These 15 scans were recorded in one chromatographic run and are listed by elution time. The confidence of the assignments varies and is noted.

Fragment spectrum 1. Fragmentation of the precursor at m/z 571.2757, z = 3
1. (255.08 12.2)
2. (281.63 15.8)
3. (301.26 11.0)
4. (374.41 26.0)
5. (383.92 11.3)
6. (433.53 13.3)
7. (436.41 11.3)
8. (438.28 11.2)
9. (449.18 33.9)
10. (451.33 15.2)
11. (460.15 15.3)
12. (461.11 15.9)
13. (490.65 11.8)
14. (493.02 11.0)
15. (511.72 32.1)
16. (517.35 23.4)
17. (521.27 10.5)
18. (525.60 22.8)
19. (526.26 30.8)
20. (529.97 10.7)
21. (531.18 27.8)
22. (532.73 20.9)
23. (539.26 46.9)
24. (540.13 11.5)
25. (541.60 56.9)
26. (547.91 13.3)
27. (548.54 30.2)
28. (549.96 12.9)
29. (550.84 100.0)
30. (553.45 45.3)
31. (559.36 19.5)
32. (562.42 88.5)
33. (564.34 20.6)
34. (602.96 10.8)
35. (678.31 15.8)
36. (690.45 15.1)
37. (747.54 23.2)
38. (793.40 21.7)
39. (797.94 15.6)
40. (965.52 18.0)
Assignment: (+304.21)-MQGGDGDGGALGHHV
Assignment confidence: 0.99
Mods: a TMTpro tag on the N-terminus; Formula: C64[13C]7H111N21[15N]2O24S; Theoretical neutral mass: 1710.8069 Da; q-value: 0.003; Protein: Septin-2 (SEPTIN2, Q15019); Location: 347-361; Measured neutral mass: 1710.805 Da
What each peak is: 255.08 [y2]; 449.18 [y4]; 562.42 [y5]; 690.45 [y7]; 747.54 [y8]; 374.41 [y8++]; 460.15 [y10++]; 436.41 [b1]; 564.34 [b2]; 678.31 [b4]; 793.40 [b5]; 965.52 [b7]; 511.72 [b8++]; 797.94 [b14++]

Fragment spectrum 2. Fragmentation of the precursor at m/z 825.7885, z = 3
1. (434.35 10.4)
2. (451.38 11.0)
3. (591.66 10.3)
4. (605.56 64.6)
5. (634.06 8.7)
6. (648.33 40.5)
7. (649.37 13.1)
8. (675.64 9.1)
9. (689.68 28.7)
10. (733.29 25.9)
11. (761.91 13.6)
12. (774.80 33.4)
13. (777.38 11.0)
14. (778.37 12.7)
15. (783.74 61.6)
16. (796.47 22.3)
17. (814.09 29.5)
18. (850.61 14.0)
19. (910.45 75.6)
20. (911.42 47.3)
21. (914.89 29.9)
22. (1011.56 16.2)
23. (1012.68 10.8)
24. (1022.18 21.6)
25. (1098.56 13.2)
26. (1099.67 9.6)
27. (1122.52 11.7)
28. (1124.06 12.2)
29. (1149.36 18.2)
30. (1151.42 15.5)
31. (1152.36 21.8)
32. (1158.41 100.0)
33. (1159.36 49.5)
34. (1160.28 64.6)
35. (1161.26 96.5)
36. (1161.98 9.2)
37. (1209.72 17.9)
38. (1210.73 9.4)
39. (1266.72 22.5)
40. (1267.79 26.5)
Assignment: (+304.21)-EVDEK(+304.21)PASTPW(+31.99)GSK(+304.21)
Assignment confidence: 0.85
Mods: a TMTpro tag on the N-terminus, a TMTpro tag on K5, dioxidation on W11 and a TMTpro tag on K14; Formula: C91[13C]21H178N20[15N]6O35; Theoretical neutral mass: 2474.3475 Da; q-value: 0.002; Protein: Actin-related protein 2/3 complex subunit 1A (ARPC1A, Q92747); Location: 175-188; Measured neutral mass: 2474.344 Da
What each peak is: 451.38 [y1]; 910.45 [y5]; 1011.56 [y6]; 1098.56 [y7]; 1266.72 [y9]; 634.06 [y9++]; 914.89 [y11++]; 648.33 [b3]; 777.38 [b4]; 1209.72 [b5]; 605.56 [b5++]; 689.68 [b7++]; 733.29 [b8++]; 783.74 [b9++]; 796.47 [y4-NH3]; 434.35 [b1 or y1-NH3]; 649.37 [b3 isotope]; 911.42 [y5 isotope]; 1012.68 [y6 isotope]; 1099.67 [y7 isotope]; 1210.73 [b5 isotope]

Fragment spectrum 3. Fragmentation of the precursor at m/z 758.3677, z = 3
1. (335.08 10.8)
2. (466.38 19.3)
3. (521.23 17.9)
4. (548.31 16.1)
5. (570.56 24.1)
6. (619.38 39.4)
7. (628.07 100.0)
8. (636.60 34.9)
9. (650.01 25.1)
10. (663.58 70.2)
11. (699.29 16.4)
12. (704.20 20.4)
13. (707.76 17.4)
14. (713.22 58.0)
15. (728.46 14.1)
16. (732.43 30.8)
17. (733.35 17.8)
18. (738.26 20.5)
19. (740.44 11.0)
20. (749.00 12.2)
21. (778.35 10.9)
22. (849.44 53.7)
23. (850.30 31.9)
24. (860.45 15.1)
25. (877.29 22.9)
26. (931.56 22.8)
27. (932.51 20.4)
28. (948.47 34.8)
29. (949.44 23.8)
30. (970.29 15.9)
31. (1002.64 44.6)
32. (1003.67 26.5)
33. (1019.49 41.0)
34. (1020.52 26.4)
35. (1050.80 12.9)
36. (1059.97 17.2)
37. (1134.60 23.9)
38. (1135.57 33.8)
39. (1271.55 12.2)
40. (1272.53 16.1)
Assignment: (+304.21)-NEAIQAAHDAVAQEGQ(+0.98)C(+57.02)R
Assignment confidence: 0.95
Mods: a TMTpro tag on the N-terminus, deamidation on Q16 and carbamidomethylation on C17; Formula: C86[13C]7H150N28[15N]2O34S; Theoretical neutral mass: 2272.0827 Da; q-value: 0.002; Protein: Ubiquitin carboxyl-terminal hydrolase isozyme L1 (UCHL1, P09936); Location: 136-153; Measured neutral mass: 2272.081 Da
What each peak is: 335.08 [y2]; 521.23 [y4]; 778.35 [y6]; 849.44 [y7]; 948.47 [y8]; 1019.49 [y9]; 1134.60 [y10]; 1271.55 [y11]; 636.60 [y11++]; 707.76 [y13++]; 548.31 [b2]; 619.38 [b3]; 732.43 [b4]; 860.45 [b5]; 931.56 [b6]; 1002.64 [b7]; 570.56 [b8++]; 628.07 [b9++]; 663.58 [b10++]; 713.22 [b11++]; 877.29 [b14++]; 970.29 [b16++]; 733.35 [b4 isotope]; 850.30 [y7 isotope]; 949.44 [y8 isotope]; 1003.67 [b7 isotope]; 1020.52 [y9 isotope]

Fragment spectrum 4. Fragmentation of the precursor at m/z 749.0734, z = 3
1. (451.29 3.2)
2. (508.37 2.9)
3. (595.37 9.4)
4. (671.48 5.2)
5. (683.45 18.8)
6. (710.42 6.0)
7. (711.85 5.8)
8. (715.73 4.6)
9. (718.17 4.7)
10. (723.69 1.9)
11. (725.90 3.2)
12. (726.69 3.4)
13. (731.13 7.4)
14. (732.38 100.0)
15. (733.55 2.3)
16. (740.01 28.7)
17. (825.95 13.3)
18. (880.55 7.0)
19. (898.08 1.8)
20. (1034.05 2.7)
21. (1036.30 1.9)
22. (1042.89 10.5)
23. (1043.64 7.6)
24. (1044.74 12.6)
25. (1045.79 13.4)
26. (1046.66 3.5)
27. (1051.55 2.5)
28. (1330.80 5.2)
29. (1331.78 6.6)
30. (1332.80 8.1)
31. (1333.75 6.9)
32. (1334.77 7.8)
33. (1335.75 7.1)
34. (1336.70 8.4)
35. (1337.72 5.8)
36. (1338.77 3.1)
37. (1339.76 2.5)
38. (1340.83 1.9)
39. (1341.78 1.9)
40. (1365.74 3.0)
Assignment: (+304.21)-NRPTSISW(+3.99)DGLDSGK(+304.21)
Assignment confidence: 0.35
Measured neutral mass: 2244.198 Da
What each peak is: 451.29 [y1]; 508.37 [y2]; 595.37 [y3]; 710.42 [y4]; 880.55 [y6]; 1365.74 [b9]; 683.45 [b9++]; 711.85 [b10++]; 825.95 [b12++]; 1043.64 [b7-NH3]

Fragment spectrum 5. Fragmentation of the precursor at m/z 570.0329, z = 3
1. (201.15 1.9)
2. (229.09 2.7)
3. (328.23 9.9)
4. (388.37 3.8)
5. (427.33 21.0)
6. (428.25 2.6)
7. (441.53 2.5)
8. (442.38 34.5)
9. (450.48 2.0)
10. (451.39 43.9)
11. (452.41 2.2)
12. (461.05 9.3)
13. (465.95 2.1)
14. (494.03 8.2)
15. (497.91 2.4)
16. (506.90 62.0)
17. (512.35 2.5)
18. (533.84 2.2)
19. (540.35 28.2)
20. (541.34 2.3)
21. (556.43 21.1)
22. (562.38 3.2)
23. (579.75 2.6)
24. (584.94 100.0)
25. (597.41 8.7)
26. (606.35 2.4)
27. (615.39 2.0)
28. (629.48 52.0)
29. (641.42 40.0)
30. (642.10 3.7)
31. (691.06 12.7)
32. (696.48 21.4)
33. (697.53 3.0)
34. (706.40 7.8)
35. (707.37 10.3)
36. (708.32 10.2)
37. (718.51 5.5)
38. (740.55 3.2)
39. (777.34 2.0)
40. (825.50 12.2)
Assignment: DIVVLGVEK(+304.21)K(+304.21)
Assignment confidence: 0.99
Mods: a TMTpro tag on K9 and a TMTpro tag on K10; Formula: C66[13C]14H140N14[15N]4O21; Theoretical neutral mass: 1707.0792 Da; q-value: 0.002; Protein: Proteasome subunit alpha type-7 (PSMA7, O14818); Location: 39-48; Measured neutral mass: 1707.077 Da
What each peak is: 451.39 [y1]; 442.38 [y2++]; 506.90 [y3++]; 556.43 [y4++]; 584.94 [y5++]; 641.42 [y6++]; 691.06 [y7++]; 461.05 [y7+++]; 740.55 [y8++]; 494.03 [y8+++]; 229.09 [b2]; 328.23 [b3]; 427.33 [b4]; 540.35 [b5]; 597.41 [b6]; 696.48 [b7]; 825.50 [b8]; 629.48 [b9++]; 201.15 [a2]; 428.25 [b4 isotope]; 452.41 [y1 isotope]; 541.34 [b5 isotope]; 697.53 [b7 isotope]

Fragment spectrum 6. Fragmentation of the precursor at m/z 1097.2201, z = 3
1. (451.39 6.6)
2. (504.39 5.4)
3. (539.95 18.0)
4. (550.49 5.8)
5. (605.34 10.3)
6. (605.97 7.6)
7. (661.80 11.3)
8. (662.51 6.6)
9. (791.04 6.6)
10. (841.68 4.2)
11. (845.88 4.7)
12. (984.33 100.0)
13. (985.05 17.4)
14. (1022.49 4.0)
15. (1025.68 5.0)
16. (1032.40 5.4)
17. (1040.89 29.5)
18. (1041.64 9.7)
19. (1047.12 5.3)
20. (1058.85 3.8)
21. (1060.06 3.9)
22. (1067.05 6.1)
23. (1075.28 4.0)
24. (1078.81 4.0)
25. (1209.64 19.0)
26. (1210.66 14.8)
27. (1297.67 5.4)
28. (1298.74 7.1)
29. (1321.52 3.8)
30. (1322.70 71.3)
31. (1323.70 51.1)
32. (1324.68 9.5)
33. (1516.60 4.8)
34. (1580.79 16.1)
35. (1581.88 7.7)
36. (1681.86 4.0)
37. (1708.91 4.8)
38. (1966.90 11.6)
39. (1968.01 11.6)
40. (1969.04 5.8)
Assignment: (+304.21)-DSGSDTASAIIPSTTPSVDSDDESVVK(+304.21) at M+1
Assignment confidence: 0.90
Mods: a TMTpro tag on the N-terminus and a TMTpro tag on K27; Formula: C125[13C]14H228N30[15N]4O56; Theoretical neutral mass: 3287.6390 Da; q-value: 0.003; Protein: Rab11 family-interacting protein 1 (RAB11FIP1, Q6WKZ4); Location: 183-209; Measured neutral mass: 3288.638 Da (M+1 peak)
What each peak is: 451.39 [y1]; 550.49 [y2]; 1297.67 [y9]; 1580.79 [y12]; 791.04 [y12++]; 1681.86 [y13]; 841.68 [y13++]; 1966.90 [y16]; 984.33 [y16++]; 1040.89 [y17++]; 1025.68 [b8]; 1209.64 [b10]; 605.34 [b10++]; 1322.70 [b11]; 661.80 [b11++]; 1708.91 [b15]; 845.88 [b15-H2O++]; 1210.66 [b10 isotope]; 1323.70 [b11 isotope]; 1581.88 [y12 isotope]; 1968.01 [y16 isotope]

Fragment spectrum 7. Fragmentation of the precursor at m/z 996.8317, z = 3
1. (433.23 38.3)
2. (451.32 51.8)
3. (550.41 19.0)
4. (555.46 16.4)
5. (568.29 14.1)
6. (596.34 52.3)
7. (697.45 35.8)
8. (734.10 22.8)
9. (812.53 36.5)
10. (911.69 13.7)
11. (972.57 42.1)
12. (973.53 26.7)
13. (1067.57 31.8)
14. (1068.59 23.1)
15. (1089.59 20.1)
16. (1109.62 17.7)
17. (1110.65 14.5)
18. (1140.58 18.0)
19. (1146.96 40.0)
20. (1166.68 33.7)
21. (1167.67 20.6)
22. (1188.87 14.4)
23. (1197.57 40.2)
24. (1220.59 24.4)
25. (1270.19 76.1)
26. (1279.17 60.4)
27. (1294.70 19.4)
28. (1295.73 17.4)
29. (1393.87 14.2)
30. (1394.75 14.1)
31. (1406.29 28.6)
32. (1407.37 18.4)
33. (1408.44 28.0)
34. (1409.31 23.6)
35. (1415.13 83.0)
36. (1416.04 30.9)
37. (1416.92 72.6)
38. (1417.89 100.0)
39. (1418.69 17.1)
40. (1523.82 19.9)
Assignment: (+304.21)-QYPW(+31.99)GVVQVENENHC(+57.02)DFVK(+304.21)
Assignment confidence: 0.80
Measured neutral mass: 2987.473 Da
What each peak is: 451.32 [y1]; 550.41 [y2]; 697.45 [y3]; 812.53 [y4]; 972.57 [y5]; 1109.62 [y6]; 555.46 [y6++]; 734.10 [y9++]; 1197.57 [y17++]; 433.23 [b1]; 596.34 [b2]; 1067.57 [b6]; 1166.68 [b7]; 1294.70 [b8]; 1393.87 [b9]; 1146.96 [b16++]; 568.29 [a2]; 973.53 [y5 isotope]; 1068.59 [b6 isotope]; 1110.65 [y6 isotope]; 1167.67 [b7 isotope]; 1295.73 [b8 isotope]; 1394.75 [b9 isotope]

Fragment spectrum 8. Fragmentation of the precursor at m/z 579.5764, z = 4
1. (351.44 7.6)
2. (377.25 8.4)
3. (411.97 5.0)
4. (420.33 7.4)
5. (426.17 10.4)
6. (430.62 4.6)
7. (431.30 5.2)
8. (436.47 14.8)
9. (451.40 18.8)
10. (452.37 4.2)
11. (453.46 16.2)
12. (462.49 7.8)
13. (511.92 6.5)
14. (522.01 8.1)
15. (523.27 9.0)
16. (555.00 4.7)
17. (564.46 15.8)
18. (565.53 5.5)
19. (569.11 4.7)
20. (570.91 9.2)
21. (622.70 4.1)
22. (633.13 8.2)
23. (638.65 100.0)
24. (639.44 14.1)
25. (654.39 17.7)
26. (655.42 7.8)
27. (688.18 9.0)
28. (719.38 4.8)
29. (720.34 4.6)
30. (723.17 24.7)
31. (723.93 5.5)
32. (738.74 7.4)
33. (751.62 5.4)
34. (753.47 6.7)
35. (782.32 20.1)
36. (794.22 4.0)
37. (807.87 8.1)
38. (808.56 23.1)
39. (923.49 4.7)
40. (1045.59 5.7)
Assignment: (+304.21)-DYAVSTVPVADGLHLK(+304.21) with a sodium ion in place of a proton (+21.982 Da); the site is not settled
Assignment confidence: 0.90
Protein: N(G),N(G)-dimethylarginine dimethylaminohydrolase 1 (DDAH1, O94760); Location: 160-175; Measured neutral mass: 2314.276 Da
What each peak is: 451.40 [y1]; 564.46 [y2]; 351.44 [y3++]; 436.47 [y5++]; 638.65 [y9++]; 426.17 [y9+++]; 688.18 [y10++]; 738.74 [y11++]; 782.32 [y12++]; 522.01 [y12+++]; 633.13 [y15+++]; 420.33 [b1]; 654.39 [b3]; 753.47 [b4]; 377.25 [b4++]; 723.17 [b11++]; 751.62 [b12++]; 807.87 [b13++]; 923.49 [b6-H2O]; 452.37 [y1 isotope]; 565.53 [y2 isotope]; 655.42 [b3 isotope]

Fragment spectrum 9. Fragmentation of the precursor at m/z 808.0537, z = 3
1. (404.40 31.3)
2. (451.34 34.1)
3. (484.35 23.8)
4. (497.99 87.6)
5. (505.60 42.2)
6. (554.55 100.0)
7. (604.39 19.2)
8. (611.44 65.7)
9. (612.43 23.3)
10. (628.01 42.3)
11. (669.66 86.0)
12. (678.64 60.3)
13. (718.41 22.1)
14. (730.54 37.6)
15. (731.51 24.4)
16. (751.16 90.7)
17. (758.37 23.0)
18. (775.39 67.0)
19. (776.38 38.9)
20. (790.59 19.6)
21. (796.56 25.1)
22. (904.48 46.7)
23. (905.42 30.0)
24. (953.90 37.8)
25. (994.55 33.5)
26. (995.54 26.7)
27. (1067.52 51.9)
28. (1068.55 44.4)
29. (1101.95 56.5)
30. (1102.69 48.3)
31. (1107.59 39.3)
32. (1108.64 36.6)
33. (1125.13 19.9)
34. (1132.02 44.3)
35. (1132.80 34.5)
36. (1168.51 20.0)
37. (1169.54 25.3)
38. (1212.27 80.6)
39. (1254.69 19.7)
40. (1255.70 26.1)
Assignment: (+304.21)-SPTDW(+31.99)ALFTYEGNSNDIR
Assignment confidence: 0.35
Measured neutral mass: 2421.139 Da
What each peak is: 604.39 [y5]; 718.41 [y6]; 775.39 [y7]; 904.48 [y8]; 1067.52 [y9]; 1168.51 [y10]; 994.55 [b6]; 1107.59 [b7]; 1254.69 [b8]; 678.64 [b9++]; 953.90 [b14++]; 758.37 [y7-NH3]; 776.38 [y7 isotope]; 905.42 [y8 isotope]; 995.54 [b6 isotope]; 1068.55 [y9 isotope]

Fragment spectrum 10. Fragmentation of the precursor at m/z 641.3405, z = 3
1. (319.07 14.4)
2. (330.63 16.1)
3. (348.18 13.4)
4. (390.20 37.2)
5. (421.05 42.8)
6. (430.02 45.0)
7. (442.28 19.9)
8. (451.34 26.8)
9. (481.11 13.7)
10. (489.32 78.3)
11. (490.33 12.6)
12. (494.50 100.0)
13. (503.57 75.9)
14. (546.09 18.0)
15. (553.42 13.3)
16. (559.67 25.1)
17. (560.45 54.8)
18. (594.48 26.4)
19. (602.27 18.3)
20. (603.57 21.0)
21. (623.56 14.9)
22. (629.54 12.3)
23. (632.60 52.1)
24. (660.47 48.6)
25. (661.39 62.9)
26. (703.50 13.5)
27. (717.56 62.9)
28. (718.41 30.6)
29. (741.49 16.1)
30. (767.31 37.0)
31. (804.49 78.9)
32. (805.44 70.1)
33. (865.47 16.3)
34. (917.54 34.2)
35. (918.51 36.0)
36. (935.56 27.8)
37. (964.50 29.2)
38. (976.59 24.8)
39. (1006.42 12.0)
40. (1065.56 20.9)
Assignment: (+304.21)-HW(+31.99)PTFISDIVGASR
Assignment confidence: 0.85
Mods: a TMTpro tag on the N-terminus and dioxidation on W2; Formula: C81[13C]7H133N21[15N]2O25; Theoretical neutral mass: 1921.0019 Da; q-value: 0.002; Protein: Exportin-1 (XPO1, O14980); Location: 145-158; Measured neutral mass: 1921.000 Da
What each peak is: 390.20 [y4]; 489.32 [y5]; 602.27 [y6]; 804.49 [y8]; 917.54 [y9]; 442.28 [b1]; 660.47 [b2]; 330.63 [b2++]; 430.02 [b4++]; 503.57 [b5++]; 603.57 [b7++]; 767.31 [b10++]; 594.48 [b7-H2O++]; 865.47 [b13-H2O++]; 717.56 [b9++ or y7]; 490.33 [y5 isotope]

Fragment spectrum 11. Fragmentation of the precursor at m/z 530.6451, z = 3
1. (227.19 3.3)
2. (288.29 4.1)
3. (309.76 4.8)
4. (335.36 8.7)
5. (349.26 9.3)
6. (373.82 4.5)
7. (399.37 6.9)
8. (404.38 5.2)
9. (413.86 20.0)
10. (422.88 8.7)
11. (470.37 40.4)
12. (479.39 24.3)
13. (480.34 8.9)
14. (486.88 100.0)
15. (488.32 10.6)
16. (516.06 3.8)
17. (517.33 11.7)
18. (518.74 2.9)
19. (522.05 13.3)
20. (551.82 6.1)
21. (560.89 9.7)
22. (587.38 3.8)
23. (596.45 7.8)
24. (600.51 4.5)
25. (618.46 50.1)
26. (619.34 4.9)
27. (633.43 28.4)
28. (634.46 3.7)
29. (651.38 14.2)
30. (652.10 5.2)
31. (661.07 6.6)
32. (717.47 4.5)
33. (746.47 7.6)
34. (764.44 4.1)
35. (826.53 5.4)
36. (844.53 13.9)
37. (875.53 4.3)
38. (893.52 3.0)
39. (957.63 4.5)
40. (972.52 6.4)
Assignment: unknown
Measured neutral mass: 1588.913 Da

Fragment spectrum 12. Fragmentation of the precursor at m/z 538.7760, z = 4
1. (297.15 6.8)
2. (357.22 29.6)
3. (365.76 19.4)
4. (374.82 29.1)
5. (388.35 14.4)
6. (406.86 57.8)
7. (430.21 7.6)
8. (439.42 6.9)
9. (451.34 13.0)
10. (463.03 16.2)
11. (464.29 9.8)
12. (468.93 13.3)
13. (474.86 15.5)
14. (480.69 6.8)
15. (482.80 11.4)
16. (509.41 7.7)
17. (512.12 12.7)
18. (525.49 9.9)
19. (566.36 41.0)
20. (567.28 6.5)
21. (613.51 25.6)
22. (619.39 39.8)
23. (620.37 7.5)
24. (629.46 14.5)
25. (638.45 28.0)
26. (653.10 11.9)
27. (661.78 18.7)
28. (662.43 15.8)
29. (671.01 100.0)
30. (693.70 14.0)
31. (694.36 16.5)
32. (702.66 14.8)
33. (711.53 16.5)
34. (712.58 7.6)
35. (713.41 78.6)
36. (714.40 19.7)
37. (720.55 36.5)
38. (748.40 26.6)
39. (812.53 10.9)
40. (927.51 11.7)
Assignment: (+304.21)-GFGFVDFNSEED(-18.01)AK(+304.21)
Assignment confidence: 0.70
Next best: (+304.21)-GFGFVDFNSEE(-18.01)DAK(+304.21) (prob. 0.10)
Too few site-determining ions to place the modification firmly.
Protein: Nucleolin (NCL, P19338); Location: 611-624; Measured neutral mass: 2151.075 Da
What each peak is (top candidate): 451.34 [y1]; 619.39 [y3]; 748.40 [y4]; 374.82 [y4++]; 439.42 [y5++]; 482.80 [y6++]; 613.51 [y8++]; 671.01 [y9++]; 720.55 [y10++]; 509.41 [b2]; 566.36 [b3]; 713.41 [b4]; 812.53 [b5]; 406.86 [b5++]; 927.51 [b6]; 638.45 [b9++]; 661.78 [y9-H2O++]; 711.53 [y10-H2O++]; 629.46 [b9-H2O++]; 567.28 [b3 isotope]; 620.37 [y3 isotope]; 714.40 [b4 isotope]

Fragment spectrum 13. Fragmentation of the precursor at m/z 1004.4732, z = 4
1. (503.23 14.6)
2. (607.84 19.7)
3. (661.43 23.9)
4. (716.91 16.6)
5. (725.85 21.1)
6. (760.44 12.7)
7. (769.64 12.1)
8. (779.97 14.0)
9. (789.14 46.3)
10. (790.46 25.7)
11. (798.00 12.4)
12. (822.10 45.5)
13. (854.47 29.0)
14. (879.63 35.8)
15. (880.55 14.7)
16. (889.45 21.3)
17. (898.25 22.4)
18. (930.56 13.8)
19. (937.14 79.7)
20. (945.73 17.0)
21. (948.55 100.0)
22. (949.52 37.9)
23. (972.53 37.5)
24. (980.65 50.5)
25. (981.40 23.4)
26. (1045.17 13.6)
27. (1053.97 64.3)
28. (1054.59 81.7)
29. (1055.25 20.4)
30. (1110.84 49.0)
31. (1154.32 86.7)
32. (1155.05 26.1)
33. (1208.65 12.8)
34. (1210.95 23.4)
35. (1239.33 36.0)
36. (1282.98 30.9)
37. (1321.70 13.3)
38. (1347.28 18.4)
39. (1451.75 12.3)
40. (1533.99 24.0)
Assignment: (+304.21)-QDLEGTPYLESGISLFSDDPESDPSEDRAPESAR at M+1
Assignment confidence: 0.99
Mods: a TMTpro tag on the N-terminus; Formula: C164[13C]7H262N42[15N]2O67; Theoretical neutral mass: 4012.8622 Da; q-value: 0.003; Protein: Breast cancer type 1 susceptibility protein (BRCA1, P38398); Location: 1556-1589; Measured neutral mass: 4013.864 Da (M+1 peak)
What each peak is: 607.84 [y11++]; 822.10 [y15++]; 879.63 [y16++]; 937.14 [y17++]; 980.65 [y18++]; 1053.97 [y19++]; 1110.84 [y20++]; 1154.32 [y21++]; 1210.95 [y22++]; 1239.33 [y23++]; 1282.98 [y24++]; 1347.28 [y25++]; 1533.99 [y28++]; 661.43 [b3]; 790.46 [b4]; 948.55 [b6]; 1208.65 [b8]; 1321.70 [b9]; 798.00 [b12++]; 854.47 [b13++]; 1045.17 [y19-H2O++]; 930.56 [b6-H2O]; 949.52 [b6 isotope]

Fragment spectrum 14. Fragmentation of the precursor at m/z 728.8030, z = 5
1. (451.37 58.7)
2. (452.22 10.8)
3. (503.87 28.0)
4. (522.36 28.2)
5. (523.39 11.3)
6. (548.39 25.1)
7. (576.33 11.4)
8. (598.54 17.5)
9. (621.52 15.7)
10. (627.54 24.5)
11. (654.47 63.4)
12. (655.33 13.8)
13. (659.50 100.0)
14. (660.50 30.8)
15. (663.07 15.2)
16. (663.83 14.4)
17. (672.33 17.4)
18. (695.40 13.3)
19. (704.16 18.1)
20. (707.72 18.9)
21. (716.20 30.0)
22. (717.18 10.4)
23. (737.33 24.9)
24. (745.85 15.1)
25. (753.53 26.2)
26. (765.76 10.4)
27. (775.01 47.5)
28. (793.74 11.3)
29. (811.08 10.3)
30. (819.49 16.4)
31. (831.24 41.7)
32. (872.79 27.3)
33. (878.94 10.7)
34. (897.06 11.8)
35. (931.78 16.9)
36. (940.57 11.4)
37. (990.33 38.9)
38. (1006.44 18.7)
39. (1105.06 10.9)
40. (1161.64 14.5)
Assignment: (+304.21)-VATPVDWK(+304.21)DGDSVMVLPTIPEEEAK(+304.21) at M+1
Assignment confidence: 0.99
Mods: a TMTpro tag on the N-terminus, a TMTpro tag on K8 and a TMTpro tag on K25; Formula: C145[13C]21H267N31[15N]6O50S; Theoretical neutral mass: 3637.9735 Da; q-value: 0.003; Protein: Peroxiredoxin-6 (PRDX6, P30041); Location: 175-199; Measured neutral mass: 3638.979 Da (M+1 peak)
What each peak is: 451.37 [y1]; 522.36 [y2]; 1006.44 [y6]; 503.87 [y6++]; 659.50 [y9++]; 716.20 [y10++]; 831.24 [y12++]; 576.33 [b3]; 753.53 [b8++]; 811.08 [b9++]; 897.06 [b11++]; 940.57 [b12++]; 990.33 [b13++]; 1105.06 [b15++]; 1161.64 [b16++]; 548.39 [a3]; 452.22 [y1 isotope]; 523.39 [y2 isotope]

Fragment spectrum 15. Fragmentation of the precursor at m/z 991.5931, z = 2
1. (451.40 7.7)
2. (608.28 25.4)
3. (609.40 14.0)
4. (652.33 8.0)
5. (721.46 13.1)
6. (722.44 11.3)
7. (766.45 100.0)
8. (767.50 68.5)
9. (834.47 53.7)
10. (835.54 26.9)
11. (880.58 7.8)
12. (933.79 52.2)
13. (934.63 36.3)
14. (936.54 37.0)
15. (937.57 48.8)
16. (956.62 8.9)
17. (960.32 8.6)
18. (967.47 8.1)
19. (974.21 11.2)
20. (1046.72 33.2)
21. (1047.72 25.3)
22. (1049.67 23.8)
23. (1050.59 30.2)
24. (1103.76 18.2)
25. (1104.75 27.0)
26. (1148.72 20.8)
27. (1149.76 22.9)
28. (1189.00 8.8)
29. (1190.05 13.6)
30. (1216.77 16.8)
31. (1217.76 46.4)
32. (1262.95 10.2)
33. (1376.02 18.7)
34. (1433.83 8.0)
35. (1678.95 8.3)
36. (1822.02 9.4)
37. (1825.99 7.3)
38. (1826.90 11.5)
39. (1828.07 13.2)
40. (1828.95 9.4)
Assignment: (+304.21)-TSDLIVLGLPW(+31.99)K(+304.21)
Assignment confidence: 0.90
Mods: a TMTpro tag on the N-terminus, dioxidation on W11 and a TMTpro tag on K12; Formula: C80[13C]14H154N16[15N]4O25; Theoretical neutral mass: 1981.1745 Da; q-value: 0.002; Protein: TAR DNA-binding protein 43 (TARDBP, Q13148); Location: 103-114; Measured neutral mass: 1981.172 Da
What each peak is: 451.40 [y1]; 766.45 [y3]; 936.54 [y5]; 1049.67 [y6]; 1148.72 [y7]; 608.28 [b3]; 721.46 [b4]; 834.47 [b5]; 1046.72 [b7]; 1103.76 [b8]; 1216.77 [b9]; 652.33 [y2-NH3]; 835.54 [b5 isotope]; 1047.72 [b7 isotope]

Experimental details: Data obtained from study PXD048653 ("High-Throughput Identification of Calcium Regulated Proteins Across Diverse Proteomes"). Organism of origin: Homo sapiens. Proteome integral solubility alteration (PISA) thermal stability assays were used to find proteins whose thermostability changes with calcium, across human cell lysate, yeast lysate and mouse mitochondria. In these runs, HEK293T lysates treated with EGTA, calcium, magnesium or calcium plus magnesium were heated over a 42-62 °C gradient, and the soluble fractions were TMTpro-multiplexed and fractionated. HEK293T lysate mixed with EGTA, CaCl2, MgCl2 or both, heated 42-62 °C, soluble fraction collected; reduced, alkylated, SP3 cleanup, LysC/trypsin digestion, TMTpro labelling, fractionation; Orbitrap Eclipse LC-MS/MS. Conditions of this sample: strain: HEK293T; material: cell lysate, soluble fraction after heating; treatment: thermal gradient 42-62 °C (PISA); fraction: 3. Protease used: trypsin. Instrument: Orbitrap Eclipse (fragmentation by CID). Fragment m/z values are accurate only to about 0.5.